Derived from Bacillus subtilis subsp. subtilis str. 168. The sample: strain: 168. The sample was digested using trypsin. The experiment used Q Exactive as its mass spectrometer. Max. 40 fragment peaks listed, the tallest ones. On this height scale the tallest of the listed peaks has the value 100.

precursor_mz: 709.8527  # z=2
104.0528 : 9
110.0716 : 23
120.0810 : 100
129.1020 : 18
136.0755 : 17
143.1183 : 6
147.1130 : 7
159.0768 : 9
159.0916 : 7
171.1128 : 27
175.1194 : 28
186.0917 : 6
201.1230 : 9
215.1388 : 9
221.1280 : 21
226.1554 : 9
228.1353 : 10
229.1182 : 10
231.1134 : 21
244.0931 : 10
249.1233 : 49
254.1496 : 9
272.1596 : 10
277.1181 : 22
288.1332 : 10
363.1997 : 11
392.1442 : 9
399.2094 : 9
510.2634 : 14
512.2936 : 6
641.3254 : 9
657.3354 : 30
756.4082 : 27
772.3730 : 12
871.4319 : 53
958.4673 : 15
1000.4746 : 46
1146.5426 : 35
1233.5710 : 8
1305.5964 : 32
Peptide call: IGTFEDVFFTSR
Certainty: near certain, 99%
Not ruled out: none
Modified residues: none
Mass error: +2.2 ppm
Share of listed intensity explained: 68%
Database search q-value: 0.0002
Residues the ladder does not order: T10-S11
Assignments: imm(F) 120.0810, a2 143.1183, GT internal 159.0768, b2 171.1128, y1 175.1194, TF-CO internal 221.1280, TF-H2O internal 231.1134, TF internal 249.1233, b3-H2O 254.1496, b3 272.1596, FE internal 277.1181, y3 363.1997, FED internal 392.1442, y4 510.2634, y5 657.3354, y6 756.4082, y7 871.4319, y8 1000.4746, y11 1305.5964